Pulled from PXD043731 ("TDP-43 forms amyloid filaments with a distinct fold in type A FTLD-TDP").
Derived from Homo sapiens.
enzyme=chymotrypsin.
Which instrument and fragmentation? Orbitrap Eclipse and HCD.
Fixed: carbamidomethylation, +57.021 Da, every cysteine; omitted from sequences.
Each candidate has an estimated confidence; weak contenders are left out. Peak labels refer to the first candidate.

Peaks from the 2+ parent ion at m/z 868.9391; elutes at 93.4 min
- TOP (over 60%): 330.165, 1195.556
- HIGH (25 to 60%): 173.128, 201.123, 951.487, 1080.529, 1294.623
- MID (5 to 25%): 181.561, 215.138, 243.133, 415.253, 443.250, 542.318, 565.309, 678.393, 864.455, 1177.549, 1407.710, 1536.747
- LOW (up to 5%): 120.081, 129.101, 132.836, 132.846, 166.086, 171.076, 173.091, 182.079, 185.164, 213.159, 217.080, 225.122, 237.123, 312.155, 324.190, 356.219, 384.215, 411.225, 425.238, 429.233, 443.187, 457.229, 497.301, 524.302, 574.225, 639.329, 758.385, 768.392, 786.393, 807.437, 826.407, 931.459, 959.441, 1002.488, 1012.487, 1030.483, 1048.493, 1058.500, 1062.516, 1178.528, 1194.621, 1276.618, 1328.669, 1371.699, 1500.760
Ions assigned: 166.086 y1+ +F, 237.123 y2+ +A, 565.309 y5+ +RAT, 678.393 y6+ +I, 807.437 y7+ +E, 864.455 y8+ +G, 951.487 y9+ +S, 1080.529 y10+ +E, 1195.556 y11+ +D, 1294.623 y12+ +V, 1407.710 y13+ +L, 1536.747 y14+ +E, 201.123 b2+ +SL, 330.165 b3+ +E, 443.250 b4+ +L, 542.318 b5+ +V, 786.393 b7+ +DE, 1328.669 b12+, 1500.760 b14+ +AT, 1062.516 y10-H2O+, 1177.549 y11-H2O+, 1178.528 y11-NH3+, 1276.618 y12-H2O+, 312.155 b3-H2O+, 425.238 b4-H2O+, 524.302 b5-H2O+, 639.329 b6-H2O+, 173.128 a2+, 415.253 a4+, 173.091 int. AT, 185.164 int. LV-CO, 213.159 int. LV, 215.138 int. LE-CO, 217.080 int. ES, 225.122 int. LE-H2O, 243.133 int. LE, 356.219 int. LEL, 457.229 int. ELVD, 120.081 F immonium
Suggested sequence: SLELVDESGEIRATAF
Probability correct: 0.99
Formula: C75H121N19O28 | Monoisotopic mass: 1735.8628 Da | Error: +0.5 ppm | Share of listed intensity explained: 89% | Backbone bonds with an ion: 13 of 15 | Taxon: Homo sapiens | Precursor neutral mass: 1735.864 Da | Order taken from the database: S1-L2, A13-T14